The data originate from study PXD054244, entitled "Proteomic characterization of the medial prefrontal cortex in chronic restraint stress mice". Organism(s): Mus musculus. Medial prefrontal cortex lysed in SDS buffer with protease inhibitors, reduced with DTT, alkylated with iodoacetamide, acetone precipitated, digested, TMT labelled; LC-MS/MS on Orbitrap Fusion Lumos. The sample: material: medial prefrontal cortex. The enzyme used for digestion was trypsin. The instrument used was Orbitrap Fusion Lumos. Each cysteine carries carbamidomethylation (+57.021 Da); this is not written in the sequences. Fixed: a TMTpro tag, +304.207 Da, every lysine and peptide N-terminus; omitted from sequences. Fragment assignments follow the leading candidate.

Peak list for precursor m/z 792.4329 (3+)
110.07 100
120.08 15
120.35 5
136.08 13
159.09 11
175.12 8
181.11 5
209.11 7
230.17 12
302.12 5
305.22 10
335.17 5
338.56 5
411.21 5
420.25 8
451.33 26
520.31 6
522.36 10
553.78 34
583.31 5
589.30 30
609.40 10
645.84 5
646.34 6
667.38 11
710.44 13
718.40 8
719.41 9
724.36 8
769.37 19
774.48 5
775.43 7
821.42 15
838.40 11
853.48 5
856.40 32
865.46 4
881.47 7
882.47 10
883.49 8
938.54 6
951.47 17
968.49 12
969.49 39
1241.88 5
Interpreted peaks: immonium H (110.07), immonium F (120.08), immonium Y (136.08), internal HA-28 (181.11), internal HA (209.11), intact tag (305.22), b1 (420.25), y1 (451.33), y2 (522.36), b7^2 (553.78), b2 (583.31), b8^2 (589.30), y3 (609.40), b9^2 (645.84), b9^2 iso1 (646.34), y4 (710.44), b4 (769.37), b5-18 (838.40), b5 (856.40), y6 (938.54), b6-18 (951.47), b6 (969.49)
Best hit: DYADSIHAIFVETSAK
Conf.: very strong
Competing matches: -
Modifications: only the fixed ones | Elemental formula: C95[13C]14H169N21[15N]4O33 | Calculated monoisotopic mass: 2374.2666 Da | Matched intensity: 70% | Bonds covered: 13 of 15 | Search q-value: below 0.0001 | Residues the ladder does not order: A3-D4, V11-E12